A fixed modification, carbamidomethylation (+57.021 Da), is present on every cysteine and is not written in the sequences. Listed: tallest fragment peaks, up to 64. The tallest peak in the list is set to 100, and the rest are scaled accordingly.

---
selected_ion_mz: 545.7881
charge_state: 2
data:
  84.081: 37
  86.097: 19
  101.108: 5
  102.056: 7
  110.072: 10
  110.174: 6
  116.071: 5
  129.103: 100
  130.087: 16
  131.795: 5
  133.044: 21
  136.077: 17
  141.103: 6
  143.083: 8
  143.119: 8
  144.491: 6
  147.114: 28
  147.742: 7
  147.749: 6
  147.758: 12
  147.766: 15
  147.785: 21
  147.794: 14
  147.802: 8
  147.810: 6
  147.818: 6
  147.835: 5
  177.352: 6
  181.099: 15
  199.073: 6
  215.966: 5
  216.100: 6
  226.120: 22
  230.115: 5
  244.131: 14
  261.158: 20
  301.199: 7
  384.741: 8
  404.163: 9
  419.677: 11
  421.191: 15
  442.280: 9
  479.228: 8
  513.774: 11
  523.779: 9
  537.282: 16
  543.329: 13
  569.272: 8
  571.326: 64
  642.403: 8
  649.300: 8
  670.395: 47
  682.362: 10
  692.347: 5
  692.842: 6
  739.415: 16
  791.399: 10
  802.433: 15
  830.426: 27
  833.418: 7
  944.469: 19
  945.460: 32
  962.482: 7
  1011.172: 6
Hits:
- TRALEVCNK [99%]
PTMs: only the fixed ones
Calculated monoisotopic mass: 1089.5601 Da
Residues the ladder does not order: T1-R2, A3-L4
Peak identities:
147.114 → y1
261.158 → y2
421.191 → y3
649.300 → y5
833.418 → y7
442.280 → b4
571.326 → b5
670.395 → b6
830.426 → b7
944.469 → b8
129.103 → y1-H2O
130.087 → y1-NH3
244.131 → y2-NH3
404.163 → y3-NH3
301.199 → a3
543.329 → a5
642.403 → a6
802.433 → a7
537.282 → p-NH3 2+
84.081 → immonium K-NH3
86.097 → immonium L/I
101.108 → immonium K
102.056 → immonium E
133.044 → immonium C(cam)

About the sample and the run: Sample: Borreliella burgdorferi. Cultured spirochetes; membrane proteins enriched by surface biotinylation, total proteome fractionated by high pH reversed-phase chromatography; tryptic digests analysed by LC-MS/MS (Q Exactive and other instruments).